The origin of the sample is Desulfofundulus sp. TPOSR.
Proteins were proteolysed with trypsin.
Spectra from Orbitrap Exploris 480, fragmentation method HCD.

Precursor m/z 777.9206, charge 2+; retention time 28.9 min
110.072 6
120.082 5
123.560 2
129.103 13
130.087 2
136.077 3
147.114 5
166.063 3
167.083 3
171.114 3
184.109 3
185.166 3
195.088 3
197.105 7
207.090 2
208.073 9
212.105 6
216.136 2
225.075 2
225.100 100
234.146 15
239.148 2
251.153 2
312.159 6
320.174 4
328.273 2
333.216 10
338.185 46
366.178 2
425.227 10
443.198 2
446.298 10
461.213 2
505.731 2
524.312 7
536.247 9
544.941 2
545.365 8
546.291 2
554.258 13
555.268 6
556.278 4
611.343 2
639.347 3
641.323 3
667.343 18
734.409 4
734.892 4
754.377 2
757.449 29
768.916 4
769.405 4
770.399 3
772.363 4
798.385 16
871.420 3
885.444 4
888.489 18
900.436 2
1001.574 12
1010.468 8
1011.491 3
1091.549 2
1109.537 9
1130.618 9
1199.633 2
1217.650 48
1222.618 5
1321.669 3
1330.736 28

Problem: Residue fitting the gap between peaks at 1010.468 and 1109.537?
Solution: The peaks are 99.069 apart, matching valine (V) with residue mass 99.068.

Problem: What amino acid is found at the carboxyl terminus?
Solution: Lysine (K)

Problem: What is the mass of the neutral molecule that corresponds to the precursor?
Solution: 1553.827 Da, from (m/z − 1.00728) × 2.

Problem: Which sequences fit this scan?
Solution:
#1 SHISEIMPDVLVSK, 0.99

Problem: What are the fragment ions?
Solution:
m/z 110.072: imm(H)
m/z 129.103: y1-H2O
m/z 130.087: y1-NH3
m/z 147.114: y1
m/z 197.105: a2
m/z 207.090: b2-H2O
m/z 216.136: y2-H2O
m/z 225.100: b2
m/z 234.146: y2
m/z 251.153: int HI
m/z 312.159: int PDV
m/z 320.174: b3-H2O
m/z 333.216: y3
m/z 338.185: b3
m/z 443.198: int MPDV
m/z 446.298: y4
m/z 505.731: b9++
m/z 524.312: int PDVLV
m/z 536.247: b5-H2O
m/z 545.365: y5
m/z 554.258: b5
m/z 555.268: b10++
m/z 611.343: int PDVLVS
m/z 639.347: a6
m/z 667.343: b6
m/z 734.409: y13++
m/z 757.449: y7
m/z 768.916: precursor-H2O++
m/z 769.405: precursor-NH3++
m/z 798.385: b7
m/z 888.489: y8
m/z 1001.574: y9
m/z 1010.468: b9
m/z 1109.537: b10
m/z 1130.618: y10
m/z 1199.633: y11-H2O
m/z 1217.650: y11
m/z 1222.618: b11
m/z 1321.669: b12
m/z 1330.736: y12